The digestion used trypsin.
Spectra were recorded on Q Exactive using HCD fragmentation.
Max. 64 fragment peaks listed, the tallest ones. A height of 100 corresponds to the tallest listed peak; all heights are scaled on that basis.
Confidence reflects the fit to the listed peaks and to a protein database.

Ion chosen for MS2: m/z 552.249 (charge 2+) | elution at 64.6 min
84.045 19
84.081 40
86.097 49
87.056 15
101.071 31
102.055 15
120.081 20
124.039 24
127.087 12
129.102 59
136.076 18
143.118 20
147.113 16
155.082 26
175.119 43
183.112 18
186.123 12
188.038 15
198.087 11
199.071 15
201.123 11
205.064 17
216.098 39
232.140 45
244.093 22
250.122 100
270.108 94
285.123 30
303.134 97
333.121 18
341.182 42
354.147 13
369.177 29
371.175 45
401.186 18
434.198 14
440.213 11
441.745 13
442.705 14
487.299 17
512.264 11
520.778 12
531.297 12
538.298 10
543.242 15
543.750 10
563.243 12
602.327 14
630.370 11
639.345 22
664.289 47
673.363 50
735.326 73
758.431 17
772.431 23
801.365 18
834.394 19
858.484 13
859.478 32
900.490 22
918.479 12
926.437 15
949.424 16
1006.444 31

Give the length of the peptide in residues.
Peptide length = 11 residues.

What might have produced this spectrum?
{"PGDVATESDGR": 0.99}

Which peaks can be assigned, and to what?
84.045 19 imm E-H2O
84.081 40 ?
86.097 49 ?
87.056 15 ?
101.071 31 ?
102.055 15 imm E
120.081 20 ?
124.039 24 ?
127.087 12 a2
129.102 59 ?
136.076 18 ?
143.118 20 ?
147.113 16 ?
155.082 26 b2
175.119 43 y1
183.112 18 ?
186.123 12 ?
188.038 15 ?
198.087 11 ?
199.071 15 ?
201.123 11 ?
205.064 17 ?
216.098 39 ?
232.140 45 y2
244.093 22 ?
250.122 100 ?
270.108 94 b3
285.123 30 ?
303.134 97 ?
333.121 18 ?
341.182 42 a4
354.147 13 ?
369.177 29 b4
371.175 45 ?
401.186 18 ?
434.198 14 y4
440.213 11 b5
441.745 13 ?
442.705 14 ?
487.299 17 ?
512.264 11 ?
520.778 12 ?
531.297 12 ?
538.298 10 ?
543.242 15 precursor-H2O^2
543.750 10 ?
563.243 12 y5
602.327 14 ?
630.370 11 ?
639.345 22 ?
664.289 47 y6
673.363 50 ?
735.326 73 y7
758.431 17 ?
772.431 23 ?
801.365 18 ?
834.394 19 y8
858.484 13 ?
859.478 32 ?
900.490 22 ?
918.479 12 ?
926.437 15 ?
949.424 16 y9
1006.444 31 y10

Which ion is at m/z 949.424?
The peak at m/z 949.424 is assigned to y9, which represents the last 9 residues (DVATESDGR), charge 1+.

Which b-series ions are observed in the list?
b2, b3, b4 and b5.

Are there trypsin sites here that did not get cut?
Missed cleavages: none.

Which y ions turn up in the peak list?
y1, y2, y4, y5, y6, y7, y8, y9 and y10.